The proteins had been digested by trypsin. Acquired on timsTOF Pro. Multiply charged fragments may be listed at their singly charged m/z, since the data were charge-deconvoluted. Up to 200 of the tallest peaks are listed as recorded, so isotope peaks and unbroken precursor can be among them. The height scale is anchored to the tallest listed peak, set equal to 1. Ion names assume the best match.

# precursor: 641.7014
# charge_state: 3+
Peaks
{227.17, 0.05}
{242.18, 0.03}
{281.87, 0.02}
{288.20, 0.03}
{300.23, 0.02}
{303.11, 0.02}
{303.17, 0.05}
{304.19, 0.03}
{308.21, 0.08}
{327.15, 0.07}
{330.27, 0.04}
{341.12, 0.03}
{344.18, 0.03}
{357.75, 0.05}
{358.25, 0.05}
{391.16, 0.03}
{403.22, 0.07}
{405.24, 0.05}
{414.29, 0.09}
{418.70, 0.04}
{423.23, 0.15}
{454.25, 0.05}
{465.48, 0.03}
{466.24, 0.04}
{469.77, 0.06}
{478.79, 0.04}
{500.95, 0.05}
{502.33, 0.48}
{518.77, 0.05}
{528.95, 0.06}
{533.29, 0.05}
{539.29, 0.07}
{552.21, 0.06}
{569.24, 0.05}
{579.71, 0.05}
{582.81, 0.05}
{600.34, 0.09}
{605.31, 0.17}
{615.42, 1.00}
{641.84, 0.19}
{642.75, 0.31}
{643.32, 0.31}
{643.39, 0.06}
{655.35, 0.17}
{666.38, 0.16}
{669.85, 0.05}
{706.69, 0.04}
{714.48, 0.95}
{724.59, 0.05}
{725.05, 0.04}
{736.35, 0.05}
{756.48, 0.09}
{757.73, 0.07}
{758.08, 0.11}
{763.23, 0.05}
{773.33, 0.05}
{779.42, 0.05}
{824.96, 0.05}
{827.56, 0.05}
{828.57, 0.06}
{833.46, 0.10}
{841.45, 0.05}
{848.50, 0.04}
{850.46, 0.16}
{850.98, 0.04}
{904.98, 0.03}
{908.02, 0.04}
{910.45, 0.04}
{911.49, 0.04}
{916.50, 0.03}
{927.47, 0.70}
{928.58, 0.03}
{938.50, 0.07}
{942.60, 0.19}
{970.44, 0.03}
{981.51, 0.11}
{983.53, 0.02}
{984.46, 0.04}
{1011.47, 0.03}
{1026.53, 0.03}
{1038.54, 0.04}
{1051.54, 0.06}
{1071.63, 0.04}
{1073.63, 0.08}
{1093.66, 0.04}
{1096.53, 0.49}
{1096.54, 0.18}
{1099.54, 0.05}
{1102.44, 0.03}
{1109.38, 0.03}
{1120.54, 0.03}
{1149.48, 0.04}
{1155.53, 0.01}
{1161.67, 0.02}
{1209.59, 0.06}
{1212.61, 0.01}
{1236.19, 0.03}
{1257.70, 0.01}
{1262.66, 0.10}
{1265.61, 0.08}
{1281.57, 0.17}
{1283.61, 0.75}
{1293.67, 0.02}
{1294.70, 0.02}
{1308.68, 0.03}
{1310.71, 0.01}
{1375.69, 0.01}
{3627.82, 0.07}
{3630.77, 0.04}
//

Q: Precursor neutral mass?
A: The calculation (m/z − 1.00728) × 3 returns 1922.082 Da.

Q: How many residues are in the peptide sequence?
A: Length: 16 residues.

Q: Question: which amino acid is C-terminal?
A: Residue: arginine (R).

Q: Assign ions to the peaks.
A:
288.20 y2 +LR
502.33 y3 +K[+86.0368]
615.42 y4 +L
308.21 y4²⁺
714.48 y5 +V
357.75 y5²⁺
827.56 y6 +I
414.29 y6²⁺
942.60 y7 +D
1073.63 y8 +M
666.38 b6
850.46 b8 +PS
981.51 b9 +M
1096.53 b10 +D
605.31 b11²⁺ +I
1308.68 b12 +V

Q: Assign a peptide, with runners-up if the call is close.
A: KPPTLEPSMDIVLK[+86.0368]LR - 0.90

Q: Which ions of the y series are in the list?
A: y2, y3, y4, y5, y6, y7 and y8.

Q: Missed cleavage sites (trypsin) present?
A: Missed cleavages: none.

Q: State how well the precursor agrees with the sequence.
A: Error -4.5 ppm vs. calculated m/z 641.7043.